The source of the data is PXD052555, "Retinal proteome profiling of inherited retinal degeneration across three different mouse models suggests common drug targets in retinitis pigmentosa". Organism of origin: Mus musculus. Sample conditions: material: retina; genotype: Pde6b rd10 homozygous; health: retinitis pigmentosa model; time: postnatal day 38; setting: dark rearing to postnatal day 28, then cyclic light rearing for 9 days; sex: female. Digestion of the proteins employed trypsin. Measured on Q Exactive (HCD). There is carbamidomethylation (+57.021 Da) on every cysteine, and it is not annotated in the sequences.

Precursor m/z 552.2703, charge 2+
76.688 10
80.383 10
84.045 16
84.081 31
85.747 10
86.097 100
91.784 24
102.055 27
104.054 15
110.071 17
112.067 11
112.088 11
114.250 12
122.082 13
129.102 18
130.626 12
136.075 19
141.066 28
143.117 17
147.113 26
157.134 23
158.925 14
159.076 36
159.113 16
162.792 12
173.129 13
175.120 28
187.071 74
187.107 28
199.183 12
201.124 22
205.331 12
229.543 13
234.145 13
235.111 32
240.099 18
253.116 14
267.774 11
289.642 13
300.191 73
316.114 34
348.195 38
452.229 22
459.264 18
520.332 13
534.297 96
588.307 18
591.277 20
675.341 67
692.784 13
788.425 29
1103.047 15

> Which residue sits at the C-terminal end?
That is arginine (R).

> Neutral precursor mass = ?
A neutral mass of 1102.526 Da follows from (m/z − 1.00728) × 2.

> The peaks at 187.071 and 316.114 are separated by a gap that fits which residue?
That is a gap of 129.043, so it matches glutamate (E) (residue mass 129.043).

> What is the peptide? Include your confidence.
* GEELSEANVR (confidence 99%)

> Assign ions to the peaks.
ion	m/z
y1	175.120
y4	459.264
y5	588.307
y6	675.341
y7	788.425
b2	187.071
b3	316.114
a2	159.076
imm E-H2O	84.045
imm L/I	86.097
imm E	102.055
imm R-NH3	112.088